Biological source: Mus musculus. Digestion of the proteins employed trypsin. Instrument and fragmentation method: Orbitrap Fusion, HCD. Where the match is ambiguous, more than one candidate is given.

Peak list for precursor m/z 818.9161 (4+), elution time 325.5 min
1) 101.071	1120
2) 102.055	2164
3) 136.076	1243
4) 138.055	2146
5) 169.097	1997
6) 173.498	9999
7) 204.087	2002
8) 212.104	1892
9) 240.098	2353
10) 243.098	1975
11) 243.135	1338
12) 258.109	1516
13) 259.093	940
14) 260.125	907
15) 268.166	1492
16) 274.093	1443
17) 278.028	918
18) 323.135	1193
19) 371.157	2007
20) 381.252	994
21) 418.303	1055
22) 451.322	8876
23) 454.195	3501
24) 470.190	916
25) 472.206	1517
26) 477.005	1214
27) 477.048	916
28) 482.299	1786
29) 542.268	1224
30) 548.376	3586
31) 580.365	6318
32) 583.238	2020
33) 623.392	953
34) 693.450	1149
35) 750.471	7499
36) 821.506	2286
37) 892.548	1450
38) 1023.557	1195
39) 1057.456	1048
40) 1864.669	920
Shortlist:
- [Acetyl]-AEQTEPAVITPAMLEEEEQLEAAGLEK[TMTpro] [90%]
Modified residues: acetylation on the N-terminus and a TMTpro tag on K27
Molecular formula: C135[13C]7H231N31[15N]2O52S
Precursor error: +0.3 ppm
Share of listed intensity explained: 62%
Backbone bonds with an ion: 9 of 26
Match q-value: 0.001
Protein match: Lymphocyte-specific helicase (Hells, Q60848)
Neutral mass: 3271.635 Da
Ions assigned:
451.322	y1+
580.365	y2+
693.450	y3+
750.471	y4+
821.506	y5+
892.548	y6+
243.098	b2+
371.157	b3+
472.206	b4+
454.195	b4-H2O+
583.238	b5-H2O+
169.097	int PA
240.098	int EQ-H2O
243.135	int LE
258.109	int EQ
259.093	int EE
268.166	int PAV
381.252	int PAVI
482.299	int PAVIT
542.268	int PAMLE
101.071	Q immonium
102.055	E immonium